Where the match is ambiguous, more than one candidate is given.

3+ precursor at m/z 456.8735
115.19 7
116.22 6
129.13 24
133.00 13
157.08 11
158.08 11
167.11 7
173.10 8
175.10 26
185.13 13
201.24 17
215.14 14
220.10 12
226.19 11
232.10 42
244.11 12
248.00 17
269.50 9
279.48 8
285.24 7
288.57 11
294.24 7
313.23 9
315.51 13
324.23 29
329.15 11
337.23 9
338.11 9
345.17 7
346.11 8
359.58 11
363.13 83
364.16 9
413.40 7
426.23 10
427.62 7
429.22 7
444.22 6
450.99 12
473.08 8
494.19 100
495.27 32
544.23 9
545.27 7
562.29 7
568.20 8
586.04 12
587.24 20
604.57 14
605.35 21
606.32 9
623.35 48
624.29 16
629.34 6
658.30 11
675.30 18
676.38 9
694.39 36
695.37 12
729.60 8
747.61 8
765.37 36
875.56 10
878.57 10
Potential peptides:
1. C(+57.02)SDKLAAEMMGR: confident
Modifications: carbamidomethylation on C1; Formula: C53H93N17O19S3; Monoisotopic mass: 1367.5996 Da; Precursor error: -0.7 ppm; Bond coverage: 7 of 11; From protein: DNA-directed RNA polymerase subunit beta' (rpoC, A9W8N9); Protein's organism: Methylorubrum extorquens; Neutral mass: 1367.599 Da; Order taken from the database: C1-S2, D3-L5
What each peak is: 133.00 is a1; 157.08 is y1-H2O; 175.10 is y1; 215.14 is y2-NH3; 220.10 is a2; 232.10 is y2; 248.00 is b2; 329.15 is b6-H2O^2; 338.11 is b6^2; 346.11 is y3-NH3; 363.13 is y3 or b3; 429.22 is b8-H2O^2; 450.99 is precursor-H2O^3; 473.08 is b4-H2O; 494.19 is y4; 495.27 is y4 13C; 587.24 is b5-NH3; 623.35 is y5; 624.29 is y5 13C; 675.30 is b6; 676.38 is b6 13C; 694.39 is y6; 695.37 is y6 13C; 765.37 is y7

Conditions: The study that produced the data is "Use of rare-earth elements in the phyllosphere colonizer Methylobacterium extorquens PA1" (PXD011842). The biological source of the sample is Methylorubrum extorquens PA1. The protein sample was treated with trypsin for digestion. The instrument in this experiment was Orbitrap Fusion; ions were fragmented by HCD. MS2 resolution: low (0.5 m/z tolerance).